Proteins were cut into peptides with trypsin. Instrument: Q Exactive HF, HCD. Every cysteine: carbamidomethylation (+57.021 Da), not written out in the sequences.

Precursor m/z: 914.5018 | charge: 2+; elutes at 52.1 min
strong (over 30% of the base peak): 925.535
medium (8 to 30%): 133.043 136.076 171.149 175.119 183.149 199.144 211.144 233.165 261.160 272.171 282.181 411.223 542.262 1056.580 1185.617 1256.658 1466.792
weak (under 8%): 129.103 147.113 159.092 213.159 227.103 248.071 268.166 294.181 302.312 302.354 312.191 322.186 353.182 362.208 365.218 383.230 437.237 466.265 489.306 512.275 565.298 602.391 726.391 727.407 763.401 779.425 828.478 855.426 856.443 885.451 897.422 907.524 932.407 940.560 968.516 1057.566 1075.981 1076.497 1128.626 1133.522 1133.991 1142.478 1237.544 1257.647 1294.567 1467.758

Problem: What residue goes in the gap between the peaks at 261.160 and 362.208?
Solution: Peak-to-peak difference 101.048; matches threonine (T), residue mass 101.048.

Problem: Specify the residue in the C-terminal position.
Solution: K, that is, lysine.

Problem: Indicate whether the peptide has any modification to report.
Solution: No, nothing to report.

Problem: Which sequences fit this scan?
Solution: LFTPLAEMPPEIQTIK
Certainty: confident, 99%

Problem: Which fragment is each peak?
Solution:
m/z 925.535: y8
m/z 411.223: internal PLAE
m/z 1056.580: y9
m/z 1256.658: y11
m/z 183.149: internal PL-28
m/z 1185.617: y10
m/z 261.160: b2
m/z 211.144: internal PL
m/z 282.181: internal PLA
m/z 233.165: a2
m/z 1466.792: y13
m/z 542.262: internal PLAEM
m/z 294.181: internal TPL-18
m/z 362.208: b3
m/z 828.478: y7
m/z 383.230: internal TPLA
m/z 129.103: y1-18
m/z 147.113: y1
m/z 907.524: y8-18
m/z 489.306: y4
m/z 602.391: y5
m/z 437.237: internal PPEI
m/z 312.191: internal TPL
m/z 227.103: internal PE
m/z 565.298: internal PPEIQ
m/z 885.451: b8-18
m/z 1467.758: b13

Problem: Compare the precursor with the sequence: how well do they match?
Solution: The calculated m/z equals 914.4999; accordingly, the error equals +2.1 ppm.